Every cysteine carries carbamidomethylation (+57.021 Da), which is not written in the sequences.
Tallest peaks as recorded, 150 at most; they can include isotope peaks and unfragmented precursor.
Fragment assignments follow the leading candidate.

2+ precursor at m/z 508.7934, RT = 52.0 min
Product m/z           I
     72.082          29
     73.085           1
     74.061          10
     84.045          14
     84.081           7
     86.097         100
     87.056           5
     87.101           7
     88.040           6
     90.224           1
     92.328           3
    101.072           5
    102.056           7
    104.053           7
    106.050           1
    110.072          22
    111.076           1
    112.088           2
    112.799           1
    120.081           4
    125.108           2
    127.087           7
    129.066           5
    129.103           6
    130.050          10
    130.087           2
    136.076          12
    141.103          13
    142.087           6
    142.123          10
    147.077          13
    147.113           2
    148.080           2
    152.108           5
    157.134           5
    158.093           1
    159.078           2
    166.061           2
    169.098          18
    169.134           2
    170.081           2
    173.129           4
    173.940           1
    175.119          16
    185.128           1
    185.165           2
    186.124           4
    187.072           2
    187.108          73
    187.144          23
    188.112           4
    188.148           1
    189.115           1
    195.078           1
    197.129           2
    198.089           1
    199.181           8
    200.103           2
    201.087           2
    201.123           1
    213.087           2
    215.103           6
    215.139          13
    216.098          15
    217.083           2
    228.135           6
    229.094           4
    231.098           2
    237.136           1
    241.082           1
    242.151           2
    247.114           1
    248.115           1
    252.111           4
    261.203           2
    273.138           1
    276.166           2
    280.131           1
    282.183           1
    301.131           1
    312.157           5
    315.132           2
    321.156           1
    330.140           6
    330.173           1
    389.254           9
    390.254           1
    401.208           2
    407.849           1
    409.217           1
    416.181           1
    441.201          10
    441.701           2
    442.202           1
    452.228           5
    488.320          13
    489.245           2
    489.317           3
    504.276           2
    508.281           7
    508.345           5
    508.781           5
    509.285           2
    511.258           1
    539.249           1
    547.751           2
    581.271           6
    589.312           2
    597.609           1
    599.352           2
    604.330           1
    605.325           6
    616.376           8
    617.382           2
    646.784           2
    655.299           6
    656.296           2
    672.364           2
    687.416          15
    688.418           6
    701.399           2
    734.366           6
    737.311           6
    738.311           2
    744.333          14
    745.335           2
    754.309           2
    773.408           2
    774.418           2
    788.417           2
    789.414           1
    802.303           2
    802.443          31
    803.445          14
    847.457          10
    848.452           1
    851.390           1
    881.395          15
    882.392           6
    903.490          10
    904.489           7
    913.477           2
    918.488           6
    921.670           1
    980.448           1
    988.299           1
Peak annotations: 175.119: y1 +R; 276.166: y2 +T; 389.254: y3 +L; 488.320: y4 +V; 616.376: y5 +Q; 687.416: y6 +A; 802.443: y7 +D; 903.490: y8 +T; 215.139: b2 +LT; 401.208: b4 +DA; 158.093: y1-17; 599.352: y5-17; 197.129: b2-18; 312.157: b3-18; 511.258: b5-18; 187.144: a2; 315.132: int DAQ; 416.181: int TDAQ; 72.082: immonium V; 74.061: immonium T; 84.045: immonium Q-17; 86.097: immonium L/I; 88.040: immonium D; 101.072: immonium Q; 112.088: immonium R-17; 73.085: immonium V M+1; 87.101: immonium L/I M+1; 188.148: a2 M+1; 390.254: y3 M+1; 617.382: y5 M+1; 688.418: y6 M+1; 803.445: y7 M+1; 904.489: y8 M+1
Possible peptides:
1. LTDAQVLTR [near certain]
Modifications: none
Share of listed intensity explained: 41%
Bond coverage: 8 of 8
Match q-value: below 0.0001
From protein: Replication factor C subunit 2 (Rfc2, Q9WUK4)
Residues: 188-196
Organism: Mus musculus
Precursor neutral mass: 1015.572 Da
Residues the ladder does not order: none

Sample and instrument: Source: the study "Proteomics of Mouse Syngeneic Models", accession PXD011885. The sample originates from Mus musculus. Ten commonly used mouse syngeneic tumor models were characterised by proteomics, alongside genomics and transcriptomics, to compare them with human tumors for immuno-oncology model selection. Cells grown in vitro and tumors grown in immunocompetent strain-matched mice were split into membrane-enriched and soluble fractions. These runs are membrane fractions, one per model. Experimental condition: strain: A20; tumor type: B cell lymphoma; extract: membrane-enriched fraction. The peptides come from proteins digested with trypsin. These are HCD spectra acquired on Q Exactive.